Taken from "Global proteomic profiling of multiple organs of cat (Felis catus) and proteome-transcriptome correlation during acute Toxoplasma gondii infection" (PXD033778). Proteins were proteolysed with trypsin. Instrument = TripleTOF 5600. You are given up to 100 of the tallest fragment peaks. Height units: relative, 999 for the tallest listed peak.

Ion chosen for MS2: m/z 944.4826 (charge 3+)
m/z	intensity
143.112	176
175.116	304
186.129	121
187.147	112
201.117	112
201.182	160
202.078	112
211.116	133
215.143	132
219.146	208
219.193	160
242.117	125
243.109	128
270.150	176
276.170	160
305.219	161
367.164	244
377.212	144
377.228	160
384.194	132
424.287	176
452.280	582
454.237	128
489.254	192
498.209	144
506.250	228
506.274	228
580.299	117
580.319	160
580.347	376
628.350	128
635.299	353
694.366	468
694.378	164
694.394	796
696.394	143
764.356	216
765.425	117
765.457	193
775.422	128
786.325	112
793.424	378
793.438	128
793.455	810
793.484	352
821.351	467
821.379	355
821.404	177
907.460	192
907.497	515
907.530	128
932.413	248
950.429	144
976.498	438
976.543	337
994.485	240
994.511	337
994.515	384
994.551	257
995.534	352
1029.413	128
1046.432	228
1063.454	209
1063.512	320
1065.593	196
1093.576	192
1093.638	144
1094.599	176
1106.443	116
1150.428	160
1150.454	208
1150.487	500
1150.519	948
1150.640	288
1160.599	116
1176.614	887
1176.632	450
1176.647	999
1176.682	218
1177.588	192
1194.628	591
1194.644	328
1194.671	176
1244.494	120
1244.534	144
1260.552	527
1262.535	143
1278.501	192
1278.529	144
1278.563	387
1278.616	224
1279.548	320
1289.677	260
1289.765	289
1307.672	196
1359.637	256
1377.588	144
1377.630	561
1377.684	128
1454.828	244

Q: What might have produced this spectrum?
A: (itraq8)-FQNVNSVTIFVQSNQGEEETTR, near certain, 99%

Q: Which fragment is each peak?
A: 175.116 = y1+ | 276.170 = y2+ | 377.212 = y3+ | 424.287 = a1+ | 452.280 = b1+ | 506.250 = y4+ | 580.347 = b2+ | 635.299 = y5+ | 694.378 = b3+ | 764.356 = y6+ | 765.457 = a4+ | 793.455 = b4+ | 821.351 = y7+ | 907.497 = b5+ | 932.413 = y8-NH3+ | 976.498 = b6-H2O+ | 994.515 = b6+ | 1046.432 = y9-NH3+ | 1063.454 = y9+ | 1065.593 = a7+ | 1093.576 = b7+ | 1150.487 = y10+ | 1176.632 = b8-H2O+ | 1194.644 = b8+ | 1260.552 = y11-H2O+ | 1278.563 = y11+ | 1359.637 = y12-H2O+ | 1377.630 = y12+

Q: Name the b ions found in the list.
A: b1, b2, b3, b4, b5, b6, b7 and b8.